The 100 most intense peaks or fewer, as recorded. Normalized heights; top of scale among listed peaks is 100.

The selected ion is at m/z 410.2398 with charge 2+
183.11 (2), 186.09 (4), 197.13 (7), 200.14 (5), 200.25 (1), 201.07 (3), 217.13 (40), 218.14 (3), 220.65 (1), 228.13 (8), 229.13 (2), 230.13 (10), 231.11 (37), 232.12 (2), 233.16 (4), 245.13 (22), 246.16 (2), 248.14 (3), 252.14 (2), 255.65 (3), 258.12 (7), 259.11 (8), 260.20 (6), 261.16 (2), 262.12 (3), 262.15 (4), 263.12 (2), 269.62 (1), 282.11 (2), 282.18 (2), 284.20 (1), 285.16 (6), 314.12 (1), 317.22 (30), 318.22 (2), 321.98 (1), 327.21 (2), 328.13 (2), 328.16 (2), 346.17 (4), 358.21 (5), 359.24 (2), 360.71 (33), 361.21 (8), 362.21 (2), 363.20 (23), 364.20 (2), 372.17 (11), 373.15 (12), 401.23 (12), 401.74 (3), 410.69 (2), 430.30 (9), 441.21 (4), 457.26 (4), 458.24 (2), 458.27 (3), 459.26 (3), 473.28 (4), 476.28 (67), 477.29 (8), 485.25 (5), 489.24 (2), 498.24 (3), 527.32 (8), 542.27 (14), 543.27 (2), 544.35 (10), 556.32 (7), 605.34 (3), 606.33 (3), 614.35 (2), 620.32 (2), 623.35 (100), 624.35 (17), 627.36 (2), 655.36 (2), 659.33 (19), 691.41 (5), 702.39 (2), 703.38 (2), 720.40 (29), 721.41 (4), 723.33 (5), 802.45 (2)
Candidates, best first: {"VPFLTSR": 0.99}
Modified residues: none
Elemental formula: C38H62N10O10
Mass error: +0.0 ppm
Matched intensity: 53%
Cleavages seen: 5 of 6
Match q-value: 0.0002
Protein match: Hydrogenase/sulfur reductase, alpha subunit (hydA, Q8KB95)
Protein positions: 56-62
Protein's organism: Chlorobaculum tepidum
Measured neutral mass: 818.465 Da
Residues the ladder does not order: S6-R7
Explained peaks: 262.15 y2, 363.20 y3, 476.28 y4, 623.35 y5, 720.40 y6, 360.71 y6^2+, 197.13 b2, 245.13 y2-NH3, 346.17 y3-NH3, 458.27 y4-H2O, 459.26 y4-NH3, 230.13 y4-NH3^2+, 605.34 y5-H2O, 606.33 y5-NH3, 702.39 y6-H2O, 401.23 prec-H2O^2+, 233.16 int FL-CO, 261.16 int FL, 358.21 int PFL, 362.21 int FLT, 361.21 y6^2+ M+1, 364.20 y3 M+1, 401.74 prec-H2O^2+ M+1, 477.29 y4 M+1, 624.35 y5 M+1, 721.41 y6 M+1

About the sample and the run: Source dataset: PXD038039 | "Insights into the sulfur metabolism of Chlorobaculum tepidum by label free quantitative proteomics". The specimen is from Chlorobaculum tepidum TLS. Experimental condition: material: extracellular sulfur globules; time: 20 hours post incubation. Protease for the digest: trypsin. The fragmentation method was HCD.